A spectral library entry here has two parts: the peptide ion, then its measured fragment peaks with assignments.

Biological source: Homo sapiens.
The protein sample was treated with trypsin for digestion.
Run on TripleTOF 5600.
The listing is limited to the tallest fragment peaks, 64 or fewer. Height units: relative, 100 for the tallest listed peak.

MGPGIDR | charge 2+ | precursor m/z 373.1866
86.095 2 imm(L/I)
104.052 16 imm(M)
127.085 2
129.099 2
136.072 2
144.046 2
155.080 4 internal GP
161.079 2
175.119 7 y1
189.068 8 b2
193.095 2
201.122 7
258.139 2
265.120 2
273.124 2 y2-NH3
278.290 2
279.155 70 y5^2+
286.118 2 b3
286.137 3
290.147 5 y2
297.192 2
298.672 2
307.664 10 y6^2+
322.667 2
349.182 4
364.672 3 prec-NH3^2+
368.180 2
383.192 4 internal PGID
401.205 2
403.230 8 y3
419.226 2
425.218 1
445.215 1
456.233 1 b5
460.232 13
460.254 60 y4
468.301 2
470.234 1
488.245 2
499.259 2
504.295 2
515.237 1
540.275 2 y5-NH3
547.288 3
557.288 15
557.305 40 y5
558.324 4
571.225 2
579.280 2
582.268 2
596.315 5 y6-H2O
596.345 3
597.295 4 y6-NH3
612.404 2
614.289 11
614.327 100 y6
615.317 7
615.356 5
624.313 2
632.329 1
633.327 2
Confidence: 99%

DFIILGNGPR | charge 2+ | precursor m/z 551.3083
86.095 27 imm(L/I)
110.077 14
120.084 26 imm(F)
132.092 12
133.047 20
136.077 13
175.121 25 y1
185.169 22
199.182 13
201.132 13
212.102 13
228.134 16
235.113 69 a2
243.136 16
262.089 18
263.094 18
263.109 40 b2
274.194 24
279.132 13
312.162 37 y3-NH3
329.192 26 y3
363.174 29
376.184 42 b3
381.176 14
434.244 12
443.245 12 y4
454.178 14
460.264 54
460.287 22
472.190 15
480.229 15
480.264 18
483.241 13 y5-NH3
500.266 73 y5
531.284 13
531.307 100
531.325 22
543.256 20
566.328 20
567.313 22
571.266 20
613.320 35
613.346 46 y6
613.366 35
630.347 15
630.377 58
630.403 20
633.327 14
642.295 13
648.345 15
689.304 14
720.416 16
726.396 18
726.431 85 y7
726.458 29
761.393 20
787.460 19
790.392 57
801.437 22
802.435 37
839.500 26 y8
839.545 16
884.532 13
891.444 12
Confidence: 99%